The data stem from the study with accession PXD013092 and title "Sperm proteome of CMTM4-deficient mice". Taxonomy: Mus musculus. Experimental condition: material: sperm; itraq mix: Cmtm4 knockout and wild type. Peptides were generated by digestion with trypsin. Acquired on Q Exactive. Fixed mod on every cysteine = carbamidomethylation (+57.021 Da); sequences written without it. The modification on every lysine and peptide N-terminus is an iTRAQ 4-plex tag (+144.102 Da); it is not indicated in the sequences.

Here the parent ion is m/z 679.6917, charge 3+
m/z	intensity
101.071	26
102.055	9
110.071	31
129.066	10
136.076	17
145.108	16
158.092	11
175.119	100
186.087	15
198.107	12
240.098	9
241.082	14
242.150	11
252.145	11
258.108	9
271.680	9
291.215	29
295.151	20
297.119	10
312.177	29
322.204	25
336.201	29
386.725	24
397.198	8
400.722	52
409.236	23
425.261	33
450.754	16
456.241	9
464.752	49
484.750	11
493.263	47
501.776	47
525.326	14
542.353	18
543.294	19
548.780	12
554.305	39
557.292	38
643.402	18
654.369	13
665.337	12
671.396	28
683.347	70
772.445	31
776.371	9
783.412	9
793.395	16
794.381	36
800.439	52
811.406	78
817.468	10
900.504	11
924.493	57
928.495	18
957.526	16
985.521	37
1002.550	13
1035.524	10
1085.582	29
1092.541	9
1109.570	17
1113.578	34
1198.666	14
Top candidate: RLQEEQGQLQEELHR
Confidence in the match: 99%
Also possible: none
Mods: only the fixed ones; Formula: C82[13C]3H141N28[15N]O29; Monoisotopic mass: 2036.0521 Da; Intensity explained: 81%; Bond coverage: 12 of 14; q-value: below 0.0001; From protein: Coiled-coil domain-containing protein 136 (Ccdc136, Q3TVA9); Location: 571-585; Neutral mass: 2036.053 Da
Annotated peaks:
175.119	y1
811.406	y6
683.347	y5
924.493	y7
800.439	b5
400.722	b5^2+
464.752	b6^2+
493.263	b7^2+
554.305	y4
557.292	b8^2+
985.521	b7
794.381	y6-17
1113.578	b8
425.261	y3
110.071	imm. H
772.445	a5
336.201	b4^2+
312.177	y2
1085.582	a8
671.396	b4
101.071	imm. Q
295.151	y2-17
542.353	b3
643.402	a4
928.495	b6
1109.570	y9
145.108	cleaved tag
793.395	y6-18
957.526	a7
186.087	internal-QG
525.326	b3-17
654.369	b4-17
665.337	y5-18
548.780	b8-17^2+
158.092	y1-17
484.750	b7-17^2+
242.150	internal-LQ
900.504	a6
1035.524	y8-17
783.412	b5-17
240.098	internal-QE-18
1092.541	y9-17
102.055	imm. E
456.241	b6-17^2+
271.680	b3^2+
258.108	internal-QE
397.198	y6-18^2+